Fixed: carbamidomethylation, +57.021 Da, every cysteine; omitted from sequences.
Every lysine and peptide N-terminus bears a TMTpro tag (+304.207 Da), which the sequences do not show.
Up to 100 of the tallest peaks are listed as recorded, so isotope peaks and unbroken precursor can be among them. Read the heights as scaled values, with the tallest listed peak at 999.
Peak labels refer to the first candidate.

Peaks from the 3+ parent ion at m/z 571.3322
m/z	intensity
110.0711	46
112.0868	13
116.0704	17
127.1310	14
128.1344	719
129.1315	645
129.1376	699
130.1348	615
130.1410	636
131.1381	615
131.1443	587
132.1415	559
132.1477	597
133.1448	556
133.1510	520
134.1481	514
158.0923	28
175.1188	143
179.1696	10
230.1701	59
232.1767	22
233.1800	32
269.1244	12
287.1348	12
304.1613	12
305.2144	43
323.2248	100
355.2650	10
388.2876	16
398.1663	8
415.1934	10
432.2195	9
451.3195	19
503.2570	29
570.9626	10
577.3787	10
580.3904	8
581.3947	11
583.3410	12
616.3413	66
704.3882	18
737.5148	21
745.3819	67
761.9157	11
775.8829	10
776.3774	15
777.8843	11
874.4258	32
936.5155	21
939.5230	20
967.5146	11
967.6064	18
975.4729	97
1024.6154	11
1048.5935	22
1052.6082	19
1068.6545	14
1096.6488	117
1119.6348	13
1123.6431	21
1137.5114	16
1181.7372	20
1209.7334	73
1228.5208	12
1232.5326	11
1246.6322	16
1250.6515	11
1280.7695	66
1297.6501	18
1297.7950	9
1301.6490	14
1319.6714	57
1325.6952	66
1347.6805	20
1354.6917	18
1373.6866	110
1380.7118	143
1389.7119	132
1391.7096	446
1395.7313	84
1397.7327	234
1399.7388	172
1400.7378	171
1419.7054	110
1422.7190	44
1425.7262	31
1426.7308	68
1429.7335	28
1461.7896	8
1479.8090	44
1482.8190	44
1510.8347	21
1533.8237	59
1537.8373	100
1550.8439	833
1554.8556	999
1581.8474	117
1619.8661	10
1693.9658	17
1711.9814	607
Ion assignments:
| m/z | ion |
|---|---|
| 175.1188 | y1 |
| 304.1613 | y2 |
| 432.2195 | y3 |
| 503.2570 | y4 |
| 616.3413 | y5 |
| 745.3819 | y6 |
| 874.4258 | y7 |
| 975.4729 | y8 |
| 737.5148 | b1 |
| 967.6064 | b3 |
| 1096.6488 | b4 |
| 1209.7334 | b5 |
| 1280.7695 | b6 |
| 158.0923 | y1-NH3 |
| 287.1348 | y2-NH3 |
| 415.1934 | y3-NH3 |
| 1068.6545 | a4 |
| 1181.7372 | a5 |
| 1711.9814 | precursor |
| 112.0868 | imm. R-NH3 |
| 305.2144 | whole tag |
| 127.1310 | reporter |
| 128.1344 | reporter |
| 129.1315 | reporter |
| 129.1376 | reporter |
| 130.1348 | reporter |
| 130.1410 | reporter |
| 131.1381 | reporter |
| 131.1443 | reporter |
| 132.1415 | reporter |
| 132.1477 | reporter |
| 133.1448 | reporter |
| 133.1510 | reporter |
| 134.1481 | reporter |
Best candidate: KTEEIAQER (0.90)
Formula: C61[13C]14H128N16[15N]4O24
Calculated mass: 1710.9761 Da
Share of listed intensity explained: 64%
Bonds covered: 8 of 8
Residues the ladder does not order: none

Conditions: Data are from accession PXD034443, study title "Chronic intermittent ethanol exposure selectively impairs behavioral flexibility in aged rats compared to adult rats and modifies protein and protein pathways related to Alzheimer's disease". This one is from Rattus norvegicus. Recorded for this sample: material: hippocampus; time: aged (70 weeks old at start); tmt mix: ethanol gavage and water gavage rats; fraction: 22. Digested with trypsin. The spectra were recorded on Q Exactive HF.